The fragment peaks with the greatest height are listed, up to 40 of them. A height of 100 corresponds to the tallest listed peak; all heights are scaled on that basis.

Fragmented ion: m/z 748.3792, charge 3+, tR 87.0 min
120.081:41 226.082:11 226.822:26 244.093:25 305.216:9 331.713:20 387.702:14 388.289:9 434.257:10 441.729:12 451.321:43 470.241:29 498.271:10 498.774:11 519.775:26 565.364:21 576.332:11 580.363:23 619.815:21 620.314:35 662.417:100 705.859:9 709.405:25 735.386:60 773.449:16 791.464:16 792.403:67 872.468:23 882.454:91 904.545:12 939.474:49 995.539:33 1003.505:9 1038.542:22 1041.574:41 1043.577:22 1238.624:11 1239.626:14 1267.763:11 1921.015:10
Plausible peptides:
1. (+304.21)-EAATDFVMAMYEEK(+304.21) [99%]
PTMs: a TMTpro tag on the N-terminus and a TMTpro tag on K14 | Chemical formula: C87[13C]14H157N17[15N]4O31S2 | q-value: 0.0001 | From protein: Orotidine 5'-phosphate decarboxylase (pyrF, Q6MIZ8) | Protein positions: 226-239 | Order taken from the database: T4-D5, M8-A9
Assignments:
| m/z | ion |
|---|---|
| 120.081 | imm(F) |
| 305.216 | cleaved tag |
| 434.257 | b1 |
| 451.321 | y1 |
| 576.332 | b3 |
| 580.363 | y2 |
| 709.405 | y3 |
| 792.403 | b5 |
| 872.468 | y4 |
| 939.474 | b6 |
| 1003.505 | y5 |
| 1038.542 | b7 |
Probably co-isolated: (+304.21)-TVDDFINEVIEPNK(+304.21) [z=3] - y2 565.364, y3 662.417, b4 735.386, b5 882.454, y5 904.545, b6 995.539, b8 1238.624

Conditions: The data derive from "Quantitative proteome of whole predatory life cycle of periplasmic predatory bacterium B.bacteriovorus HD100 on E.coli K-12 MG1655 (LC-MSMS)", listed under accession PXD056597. The sample material stems from Bdellovibrio bacteriovorus HD100. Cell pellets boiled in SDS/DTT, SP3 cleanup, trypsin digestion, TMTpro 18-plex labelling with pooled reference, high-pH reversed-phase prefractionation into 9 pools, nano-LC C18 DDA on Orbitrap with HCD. Sample details: strain: HD100 and K-12 MG1655; material: cell pellet; genotype: wild type; medium: Ca/HEPES buffer. The proteins had been digested by trypsin. For these measurements the instrument was Orbitrap Fusion Lumos.